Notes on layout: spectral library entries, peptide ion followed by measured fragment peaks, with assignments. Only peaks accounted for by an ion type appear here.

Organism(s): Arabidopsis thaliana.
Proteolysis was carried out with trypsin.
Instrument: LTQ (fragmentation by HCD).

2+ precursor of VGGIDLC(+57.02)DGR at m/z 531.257
129.103 868 a2
157.097 657 b2
175.119 487 y1
214.119 475 b3
232.141 601 y2
507.199 342 y4
620.282 439 y5
735.309 999 y6
905.418 252 y8
962.437 641 y9
Estimated confidence: 0.98